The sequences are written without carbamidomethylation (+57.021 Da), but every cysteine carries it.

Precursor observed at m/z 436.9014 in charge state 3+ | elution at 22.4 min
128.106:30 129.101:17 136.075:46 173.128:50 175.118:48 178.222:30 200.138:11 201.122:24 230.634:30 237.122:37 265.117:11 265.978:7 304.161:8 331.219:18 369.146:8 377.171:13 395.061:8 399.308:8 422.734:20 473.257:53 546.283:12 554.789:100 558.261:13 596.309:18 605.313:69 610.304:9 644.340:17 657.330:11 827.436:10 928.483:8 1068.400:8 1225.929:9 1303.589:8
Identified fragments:
136.075,imm. Y
173.128,a2
175.118,y1
201.122,b2
230.634,y3++
237.122,int TY-CO
265.117,int TY
331.219,y2
422.734,y7++
473.257,y8++
554.789,y9++
558.261,y4-NH3
596.309,y10-H2O++
605.313,y10++
657.330,y5-NH3
827.436,y7-NH3
928.483,y8-NH3
First choice: VTYTGIVDERR
P(correct): 99%
Other contenders: -
PTMs: none | Precursor error: -0.8 ppm | Backbone bonds with an ion: 7 of 10 | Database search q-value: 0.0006 | Protein match: Probable conserved transmembrane protein (MSMEG_6400, A0R625) | Location: 414-424 | Protein's organism: Mycolicibacterium smegmatis | Precursor neutral mass: 1307.682 Da | Residues whose order the peaks leave open: G5-D8

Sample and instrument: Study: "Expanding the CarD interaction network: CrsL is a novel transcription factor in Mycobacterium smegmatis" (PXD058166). Sample species: Mycolicibacterium smegmatis. Experimental condition: material: cells; genotype: ApeB-FLAG; treatment: anhydrotetracycline induction; dose: 10 ng/mL anhydrotetracycline; time: stationary phase (24 h); medium: Middlebrook 7H9 with 0.2% glycerol and 0.05% Tween 80; extract: anti-FLAG immunoprecipitation eluate. Digestion protease: trypsin. Spectra from Orbitrap Fusion Lumos, fragmentation method HCD.